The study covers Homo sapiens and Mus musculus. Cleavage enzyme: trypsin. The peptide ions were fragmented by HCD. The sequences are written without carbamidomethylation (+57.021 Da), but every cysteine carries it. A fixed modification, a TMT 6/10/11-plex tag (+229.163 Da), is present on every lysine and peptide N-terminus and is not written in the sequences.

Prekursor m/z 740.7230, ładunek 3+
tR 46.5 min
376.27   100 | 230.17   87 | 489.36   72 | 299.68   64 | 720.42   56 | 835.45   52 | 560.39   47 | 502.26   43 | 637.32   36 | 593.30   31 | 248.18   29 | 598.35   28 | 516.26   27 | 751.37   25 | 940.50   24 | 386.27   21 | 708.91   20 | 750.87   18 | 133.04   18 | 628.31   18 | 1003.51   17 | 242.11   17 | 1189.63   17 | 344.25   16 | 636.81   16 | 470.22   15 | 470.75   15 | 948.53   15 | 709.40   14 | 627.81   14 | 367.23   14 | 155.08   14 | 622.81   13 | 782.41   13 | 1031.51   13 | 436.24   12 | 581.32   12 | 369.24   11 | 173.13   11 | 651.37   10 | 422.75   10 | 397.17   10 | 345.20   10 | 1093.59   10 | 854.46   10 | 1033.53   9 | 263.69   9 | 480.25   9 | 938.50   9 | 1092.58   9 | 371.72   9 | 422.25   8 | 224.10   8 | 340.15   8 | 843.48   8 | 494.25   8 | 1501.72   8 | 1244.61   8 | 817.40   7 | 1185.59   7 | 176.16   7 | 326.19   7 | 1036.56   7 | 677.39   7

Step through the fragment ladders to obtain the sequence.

The 3+ precursor at m/z 740.7230 corresponds to a neutral mass of 2219.147 Da.

y series, reading in from the C-terminus, initial value water plus a proton (19.018):
y1 376.27: +357.25 = K(+229.16)
y2 489.36: +113.09 = L/I
y3 560.39: +71.03 = A
y4 720.42: +160.03 = C(+57.02)
y5 835.45: +115.03 = D
y6 948.53: +113.08 = L/I
y8 1092.58: +144.05 = a gap, perhaps G + S
y9 1189.63: +97.05 = P
Delta (MH+ - last y): 1030.52 = a gap of unknown composition

For the b series, read from the N-terminus and start from a proton (1.007):
b1 386.27: +385.26 = R with the terminal +229.16
b3 598.35: +212.08 = a gap, perhaps D + P
b ion 1031.51: +433.16 = a gap of unknown composition
b ion 1185.59: +154.08 = a gap, perhaps G + P

b 1185.59 plus y 1092.58 differs from the neutral mass plus two protons by 57.01 = G
b 1185.59 plus y 948.53 differs from the neutral mass plus two protons by 87.04 = S

That gives R[gap 212.08][gap 433.16]PGSLDCALK; these steps do not settle the rest. Any L could be I.

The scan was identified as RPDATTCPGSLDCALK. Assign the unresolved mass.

212.08 Da is PD, whose residues add up to 212.080.
433.16 Da is ATTC[Carbamidomethyl], whose residues add up to 433.163.
Peptide mass: 2219.144 Da (calculated).

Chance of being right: 99%
Fragment matches:
133.04 immonium C(cam)
155.08 internal PG
224.10 internal PGS-H2O
230.17 tag ion
242.11 internal PGS
299.68 b3++
326.19 b4-H2O++
376.27 y1
386.27 b1
436.24 b6++
470.22 internal PGSLD
489.36 y2
516.26 b7++
560.39 y3
581.32 b3-NH3
593.30 b9++
598.35 b3
627.81 b10-H2O++
628.31 b10-NH3++
636.81 b10++
651.37 b4-H2O
720.42 y4
750.87 b12++
751.37 b12++ iso1
835.45 y5
854.46 b6-NH3
948.53 y6
1003.51 a7
1031.51 b7
1092.58 y8
1093.59 y8 iso1
1185.59 b9
1189.63 y9